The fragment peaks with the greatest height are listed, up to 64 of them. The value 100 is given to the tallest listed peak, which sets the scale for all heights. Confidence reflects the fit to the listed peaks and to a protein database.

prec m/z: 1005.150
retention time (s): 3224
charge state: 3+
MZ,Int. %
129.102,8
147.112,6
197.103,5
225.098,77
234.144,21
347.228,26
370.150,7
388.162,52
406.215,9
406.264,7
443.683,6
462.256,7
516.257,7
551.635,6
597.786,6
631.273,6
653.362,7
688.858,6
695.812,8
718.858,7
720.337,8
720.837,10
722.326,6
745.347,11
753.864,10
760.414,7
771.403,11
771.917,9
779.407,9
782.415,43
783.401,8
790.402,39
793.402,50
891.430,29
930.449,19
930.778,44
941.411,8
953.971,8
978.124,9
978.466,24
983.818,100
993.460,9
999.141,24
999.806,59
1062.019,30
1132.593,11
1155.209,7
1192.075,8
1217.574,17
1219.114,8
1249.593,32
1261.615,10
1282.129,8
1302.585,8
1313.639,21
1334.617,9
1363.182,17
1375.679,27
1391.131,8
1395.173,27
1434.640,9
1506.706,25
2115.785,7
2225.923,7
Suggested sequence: SHYKDM[Oxidation]LSELSTVMNEQITGRDDLSK
Conf.: firm
Modifications: oxidation on M6; Calculated monoisotopic mass: 3012.4169 Da; Bonds covered: 15 of 25; Stretches of unproven order: S1-H2, M6-L7, S8-E9, L10-V13, Q17-T19, G20-D22
What each peak is: 147.112 y1 +K; 234.144 y2 +S; 347.228 y3 +L; 462.256 y4 +D; 790.402 y7 +GRD; 1132.593 y10 +QIT; 1261.615 y11 +E; 1375.679 y12 +N; 1506.706 y13 +M; 753.864 y13^2+; 953.971 y17^2+; 1062.019 y19^2+ +SE; 1192.075 y21^2+ +M[Oxidation]L; 1249.593 y22^2+ +D; 1313.639 y23^2+ +K; 1395.173 y24^2+ +Y; 930.449 y24^3+; 225.098 b2 +SH; 388.162 b3 +Y; 516.257 b4 +K; 631.273 b5 +D; 941.411 b16^2+; 129.102 y1-H2O; 370.150 b3-H2O; 695.812 b12-H2O^2+; 745.347 b13-H2O^2+; 197.103 a2; 983.818 precursor-CH4SO^3+; 999.141 precursor-H2O^3+; 930.778 y24^3+ M+1

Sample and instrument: Sample organism: Homo sapiens. Enzyme used for proteolysis: trypsin. Fragmentation type: HCD.